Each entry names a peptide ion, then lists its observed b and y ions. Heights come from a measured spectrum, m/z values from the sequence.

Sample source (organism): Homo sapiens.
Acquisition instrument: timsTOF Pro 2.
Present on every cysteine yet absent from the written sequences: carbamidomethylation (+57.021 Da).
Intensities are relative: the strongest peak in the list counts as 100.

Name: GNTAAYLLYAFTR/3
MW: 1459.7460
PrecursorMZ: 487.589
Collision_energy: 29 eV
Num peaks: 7
276.167 59 y(2)
423.235 70 y(3)
494.272 100 y(4)
657.336 58 y(5)
770.420 48 y(6)
883.504 72 y(7)
1117.604 20 y(9)

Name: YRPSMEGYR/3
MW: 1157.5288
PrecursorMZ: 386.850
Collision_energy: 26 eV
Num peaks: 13
320.172 38 b(2)
338.182 29 y(2)
395.204 100 y(3)
417.224 28 b(3)
498.240 41 y(8)(2+)
504.257 98 b(4)
524.246 38 y(4)
635.297 44 b(5)
655.287 25 y(5)
742.319 24 y(6)
821.361 22 b(7)
839.372 26 y(7)
995.473 3 y(8)

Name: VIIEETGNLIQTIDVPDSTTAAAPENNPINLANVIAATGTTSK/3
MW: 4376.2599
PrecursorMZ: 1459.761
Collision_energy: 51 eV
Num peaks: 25
234.145 87 y(2)
335.193 43 y(3)
493.262 78 y(5)
584.329 26 b(5)
594.309 20 y(6)
665.346 87 y(7)
736.384 11 y(8)
785.944 94 y(16)(2+)
849.468 40 y(9)
856.441 60 b(8)
969.525 54 b(9)
1013.034 66 y(20)(2+)
1048.553 70 y(21)(2+)
1062.579 61 y(11)
1082.609 53 b(10)
1133.616 41 y(12)
1170.114 44 y(24)(2+)
1210.668 94 b(11)
1246.700 80 y(13)
1311.715 34 b(12)
1360.743 78 y(14)
1370.193 94 y(28)(2+)
1477.241 100 y(30)(2+)
1570.880 41 y(16)
1638.895 56 b(15)

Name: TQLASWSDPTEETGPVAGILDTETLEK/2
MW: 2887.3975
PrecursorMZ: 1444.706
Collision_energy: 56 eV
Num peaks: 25
343.198 42 b(3)
389.239 33 y(3)
414.235 33 b(4)
490.287 24 y(4)
501.267 32 b(5)
619.330 34 y(5)
687.346 47 b(6)
720.377 29 y(6)
774.378 22 b(7)
835.404 48 y(7)
889.405 41 b(8)
948.488 100 y(8)
986.458 22 b(9)
1061.573 18 y(9)
1087.505 18 b(10)
1118.594 19 y(10)
1189.631 15 y(11)
1216.548 19 b(11)
1345.591 33 b(12)
1442.774 7 y(14)
1446.638 12 b(13)
1503.660 30 b(14)
1543.821 7 y(15)
1600.713 8 b(15)
1672.864 10 y(16)

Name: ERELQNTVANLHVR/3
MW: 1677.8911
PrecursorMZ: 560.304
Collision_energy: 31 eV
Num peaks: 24
286.151 24 b(2)
319.690 9 y(5)(2+)
328.672 36 b(5)(2+)
355.209 35 y(6)(2+)
411.246 23 y(3)
415.194 33 b(3)
436.217 74 b(7)(2+)
455.267 33 y(8)(2+)
512.288 32 y(9)(2+)
524.330 25 y(4)
528.278 25 b(4)
576.318 25 y(10)(2+)
638.373 34 y(5)
656.336 28 b(5)
709.410 100 y(6)
770.379 68 b(6)
775.432 20 y(13)(2+)
808.479 66 y(7)
871.427 37 b(7)
909.526 22 y(8)
970.495 30 b(8)
1023.569 14 y(9)
1041.532 19 b(9)
1155.575 24 b(10)

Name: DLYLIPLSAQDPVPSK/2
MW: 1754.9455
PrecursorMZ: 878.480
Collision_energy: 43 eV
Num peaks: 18
229.118 27 b(2)
331.198 24 y(3)
392.182 45 b(3)
505.266 93 b(4)
527.319 58 y(5)
618.350 79 b(5)
642.346 16 y(6)
715.403 15 b(6)
770.404 21 y(7)
828.487 12 b(7)
841.441 12 y(8)
915.519 21 b(8)
928.473 33 y(9)
1041.557 38 y(10)
1138.610 100 y(11)
1251.694 15 y(12)
1364.778 6 y(13)
1425.762 8 b(13)

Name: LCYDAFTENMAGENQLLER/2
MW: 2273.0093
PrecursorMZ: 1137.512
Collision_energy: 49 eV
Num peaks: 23
274.122 75 b(2)
417.246 81 y(3)
437.185 47 b(3)
530.330 71 y(4)
552.212 100 b(4)
623.249 66 b(5)
658.388 49 y(5)
770.318 44 b(6)
772.431 86 y(6)
871.365 94 b(7)
901.474 45 y(7)
958.495 72 y(8)
1000.408 52 b(8)
1029.532 71 y(9)
1114.451 21 b(9)
1160.573 17 y(10)
1245.491 22 b(10)
1274.616 39 y(11)
1316.529 32 b(11)
1403.658 42 y(12)
1504.706 32 y(13)
1616.636 45 b(14)
1651.774 14 y(14)

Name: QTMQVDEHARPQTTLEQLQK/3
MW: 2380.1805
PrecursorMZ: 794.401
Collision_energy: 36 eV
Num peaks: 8
598.777 100 b(10)(2+)
706.896 67 y(12)(2+)
839.947 53 y(14)(2+)
897.461 68 y(15)(2+)
1011.024 41 y(17)(2+)
1054.016 85 b(18)(2+)
1127.068 63 y(19)(2+)
1196.548 58 b(10)